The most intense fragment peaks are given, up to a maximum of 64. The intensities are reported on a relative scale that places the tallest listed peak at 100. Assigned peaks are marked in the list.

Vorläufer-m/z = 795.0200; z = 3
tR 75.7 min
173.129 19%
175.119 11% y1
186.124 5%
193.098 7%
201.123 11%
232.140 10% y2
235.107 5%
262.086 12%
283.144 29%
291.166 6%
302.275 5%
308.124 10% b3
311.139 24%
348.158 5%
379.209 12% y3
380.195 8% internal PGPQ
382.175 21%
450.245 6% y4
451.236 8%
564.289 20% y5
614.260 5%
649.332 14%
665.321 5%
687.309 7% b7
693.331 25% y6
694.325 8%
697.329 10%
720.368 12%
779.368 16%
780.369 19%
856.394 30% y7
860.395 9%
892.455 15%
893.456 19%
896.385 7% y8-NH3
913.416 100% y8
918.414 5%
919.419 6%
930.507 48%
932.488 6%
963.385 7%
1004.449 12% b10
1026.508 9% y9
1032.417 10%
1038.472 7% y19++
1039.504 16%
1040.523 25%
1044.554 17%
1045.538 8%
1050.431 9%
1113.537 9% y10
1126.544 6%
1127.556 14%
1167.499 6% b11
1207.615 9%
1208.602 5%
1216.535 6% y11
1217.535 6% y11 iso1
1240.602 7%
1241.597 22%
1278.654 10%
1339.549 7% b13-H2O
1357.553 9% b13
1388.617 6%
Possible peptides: {"SGYPGPQGPYYCSIGYENAFGR": "99%"}
PTMs: none | Error: +0.3 ppm | Intensity explained: 38% | Backbone bonds with an ion: 14 of 21 | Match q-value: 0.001 | Precursor neutral mass: 2382.038 Da

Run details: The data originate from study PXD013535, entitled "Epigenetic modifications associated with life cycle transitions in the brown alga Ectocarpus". The sample was sourced from Ectocarpus siliculosus. Experimental condition: strain: Ec32; material: histones from isolated nuclei; extract: acid-extracted histones, SDS-PAGE gel band, protease digest. Digestion was done with trypsin. Fragment spectra were generated by HCD and measured on Q Exactive HF-X.